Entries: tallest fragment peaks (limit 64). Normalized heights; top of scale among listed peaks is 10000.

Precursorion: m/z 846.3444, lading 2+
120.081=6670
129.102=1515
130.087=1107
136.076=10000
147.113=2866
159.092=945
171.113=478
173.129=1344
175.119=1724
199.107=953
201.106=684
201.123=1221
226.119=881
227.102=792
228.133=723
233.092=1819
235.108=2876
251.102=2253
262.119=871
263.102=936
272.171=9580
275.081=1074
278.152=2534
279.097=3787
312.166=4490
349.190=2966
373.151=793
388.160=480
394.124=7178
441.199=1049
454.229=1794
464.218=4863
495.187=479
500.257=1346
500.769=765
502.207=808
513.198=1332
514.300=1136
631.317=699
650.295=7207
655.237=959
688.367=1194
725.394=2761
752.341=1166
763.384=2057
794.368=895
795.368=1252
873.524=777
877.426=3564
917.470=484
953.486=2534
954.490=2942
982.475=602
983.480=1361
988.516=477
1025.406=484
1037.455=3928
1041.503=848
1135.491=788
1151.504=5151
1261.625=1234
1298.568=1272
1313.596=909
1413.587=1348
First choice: YDDFNC(+57.02)NIWDAMK
Estimated confidence: almost certain
Protein: Guanine nucleotide-binding protein G(I)/G(S)/G(T) subunit beta-2 (GNB2, P62879)
Residues: 289-301
Taxon: Homo sapiens
Neutral mass: 1690.674 Da
Residues whose order the peaks leave open: Y1-D2
Fragment annotation: {"imm(F)": 120.081, "y1-H2O": 129.102, "y1-NH3": 130.087, "imm(Y)": 136.076, "y1": 147.113, "imm(W)": 159.092, "internal NI": 228.133, "internal DF-CO": 235.108, "a2": 251.102, "internal FN": 262.119, "internal DF": 263.102, "internal NC(+57.02)": 275.081, "y2": 278.152, "b2": 279.097, "y3": 349.190, "internal WDA": 373.151, "b3": 394.124, "y4": 464.218, "internal NC(+57.02)NI": 502.207, "y5": 650.295, "b5": 655.237, "y6": 763.384, "y7": 877.426, "y8": 1037.455, "y9": 1151.504, "y10": 1298.568, "y11": 1413.587}

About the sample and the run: Taxonomy: Homo sapiens. Conditions of this sample: run type: fraction series; strain: Hep3B; material: cells; health: hepatocellular carcinoma; method: Q Exactive, data-dependent LC-MS/MS; fraction: fraction 6. Fragmented by HCD.